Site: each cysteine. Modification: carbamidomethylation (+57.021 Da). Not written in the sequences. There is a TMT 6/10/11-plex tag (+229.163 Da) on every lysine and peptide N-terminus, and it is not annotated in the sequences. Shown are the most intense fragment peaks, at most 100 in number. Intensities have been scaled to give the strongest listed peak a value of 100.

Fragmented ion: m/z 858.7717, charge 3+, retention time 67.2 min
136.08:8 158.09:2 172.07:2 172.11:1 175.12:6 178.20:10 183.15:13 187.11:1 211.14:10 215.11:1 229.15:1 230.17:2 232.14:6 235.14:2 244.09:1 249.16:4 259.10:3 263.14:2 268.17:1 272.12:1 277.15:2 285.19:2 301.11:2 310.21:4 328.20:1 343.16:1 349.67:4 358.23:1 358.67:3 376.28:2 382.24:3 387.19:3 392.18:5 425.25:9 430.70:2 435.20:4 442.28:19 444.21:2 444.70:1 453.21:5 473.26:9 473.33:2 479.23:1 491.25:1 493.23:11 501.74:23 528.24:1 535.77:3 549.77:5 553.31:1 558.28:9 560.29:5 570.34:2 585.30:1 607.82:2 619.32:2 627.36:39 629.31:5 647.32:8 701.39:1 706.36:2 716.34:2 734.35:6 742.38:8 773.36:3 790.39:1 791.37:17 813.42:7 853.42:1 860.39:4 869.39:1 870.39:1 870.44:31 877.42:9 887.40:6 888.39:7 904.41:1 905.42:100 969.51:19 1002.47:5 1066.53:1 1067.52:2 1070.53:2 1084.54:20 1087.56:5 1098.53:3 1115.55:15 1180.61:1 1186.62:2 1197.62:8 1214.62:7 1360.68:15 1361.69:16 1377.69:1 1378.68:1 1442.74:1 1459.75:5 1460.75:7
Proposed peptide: GAN[Deamidated]SSSGNPLVYLDVGADGQPLGR
Confidence: firm
PTMs: deamidation on N3 | Share of listed intensity explained: 81% | Bonds covered: 21 of 23 | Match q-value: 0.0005 | Observed mass: 2573.293 Da
Peak annotations:
905.42  b8
627.36  y6
870.44  y9
1084.54  y11
442.28  y4
969.51  y10
791.37  b7
1361.69  y13 M+1
1115.55  b10
1360.68  y13
183.15  internal-PL-CO
211.14  internal-PL
425.25  y4-NH3
877.42  a8
473.26  b3
647.32  b5
1197.62  y12
136.08  imm Y
742.38  y7
813.42  y8
1460.75  y14 M+1
888.39  b8-NH3
1214.62  b11
887.40  b8-H2O
232.14  y2
175.12  y1
734.35  b6
1459.75  y14
1087.56  a10
392.18  internal-YLD
560.29  b4
1002.47  b9
629.31  b5-H2O
310.21  internal-PLV
773.36  b7-H2O
259.10  internal-SGN
1098.53  b10-NH3
172.07  internal-GN
716.34  b6-H2O
263.14  internal-VY
301.11  internal-DGQ
235.14  internal-VY-CO
230.17  tag ion
277.15  y5-NH3²⁺
570.34  y5
1067.52  y11-NH3
1186.62  a11
706.36  a6
619.32  a5
158.09  y1-NH3
1378.68  b12 M+1
1377.69  b12
701.39  internal-PLVYLD
268.17  internal-PLG
853.42  y9-NH3
491.25  internal-VYLD
244.09  internal-GAD
358.23  b2
328.20  y3-NH3
1066.53  y11-H2O
215.11  y2-NH3
553.31  y5-NH3
343.16  internal-DVGA
272.12  internal-DVG

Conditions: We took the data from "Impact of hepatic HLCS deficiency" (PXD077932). The sample was sourced from Mus musculus. The sample: run type: fraction series; material: liver; genotype: Hlcs floxed; time: 24 h fasted; tmt mix: eGFP-injected control and iCre-injected Hlcs liver knockout; fraction: 14. The proteins underwent trypsin digestion. MS instrument: Orbitrap Fusion Lumos | fragmentation: HCD.